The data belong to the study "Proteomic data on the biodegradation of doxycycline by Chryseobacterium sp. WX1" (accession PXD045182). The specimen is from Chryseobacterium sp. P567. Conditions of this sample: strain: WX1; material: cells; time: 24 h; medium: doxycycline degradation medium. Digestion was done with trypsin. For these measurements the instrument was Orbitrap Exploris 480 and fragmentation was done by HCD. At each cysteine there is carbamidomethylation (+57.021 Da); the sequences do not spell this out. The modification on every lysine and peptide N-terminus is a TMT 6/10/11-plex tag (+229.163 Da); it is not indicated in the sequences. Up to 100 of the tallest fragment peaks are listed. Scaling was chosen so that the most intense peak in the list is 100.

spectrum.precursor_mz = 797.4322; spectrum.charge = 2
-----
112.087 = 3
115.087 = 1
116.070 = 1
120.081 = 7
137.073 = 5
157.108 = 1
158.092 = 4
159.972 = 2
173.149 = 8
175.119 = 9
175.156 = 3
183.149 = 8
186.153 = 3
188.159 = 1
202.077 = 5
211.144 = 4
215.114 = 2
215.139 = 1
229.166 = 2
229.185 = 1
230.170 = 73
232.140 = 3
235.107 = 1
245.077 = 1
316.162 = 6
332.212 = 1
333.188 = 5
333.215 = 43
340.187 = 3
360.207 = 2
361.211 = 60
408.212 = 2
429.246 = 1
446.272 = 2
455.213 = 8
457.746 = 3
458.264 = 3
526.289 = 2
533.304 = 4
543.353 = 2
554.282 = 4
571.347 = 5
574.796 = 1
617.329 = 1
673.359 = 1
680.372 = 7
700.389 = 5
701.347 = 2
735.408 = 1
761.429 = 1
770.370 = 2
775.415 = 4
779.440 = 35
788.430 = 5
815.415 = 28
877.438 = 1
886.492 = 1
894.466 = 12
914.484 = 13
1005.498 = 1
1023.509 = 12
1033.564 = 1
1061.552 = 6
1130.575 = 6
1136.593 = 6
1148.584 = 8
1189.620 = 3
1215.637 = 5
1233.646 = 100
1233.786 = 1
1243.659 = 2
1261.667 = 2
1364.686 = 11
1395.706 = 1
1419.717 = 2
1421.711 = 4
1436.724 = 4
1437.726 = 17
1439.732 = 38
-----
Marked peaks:
  175.119 y1 +R
  232.140 y2 +G
  333.188 y3 +T
  446.272 y4 +I
  533.304 y5 +S
  680.372 y6 +F
  779.440 y7 +V
  894.466 y8 +D
  1023.509 y9 +E
  1136.593 y10 +I
  1233.646 y11 +P
  617.329 y11 2+
  361.211 b1 +M
  458.264 b2 +P
  571.347 b3 +I
  700.389 b4 +E
  815.415 b5 +D
  914.484 b6 +V
  1061.552 b7 +F
  1148.584 b8 +S
  1261.667 b9 +I
  157.108 y1-H2O
  158.092 y1-NH3
  215.114 y2-NH3
  316.162 y3-NH3
  429.246 y4-NH3
  761.429 y7-H2O
  877.438 y8-NH3
  1005.498 y9-H2O
  1215.637 y11-H2O
  1130.575 b8-H2O
  1243.659 b9-H2O
  333.215 a1
  543.353 a3
  886.492 a6
  1033.564 a7
  788.430 parent-H2O 2+
  183.149 int. PI-CO
  211.144 int. PI
  215.139 int. IT
  235.107 int. FS
  245.077 int. ED
  340.187 int. PIE
  455.213 int. PIED
  554.282 int. PIEDV
  701.347 int. PIEDVF
  112.087 R-NH3 immonium
  120.081 F immonium
  230.170 tag ion
Top hit: MPIEDVFSITGR, confident, 99%
Bond coverage: 11 of 11; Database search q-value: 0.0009; Observed mass: 1592.850 Da; Cleavage: one end was not made by the enzyme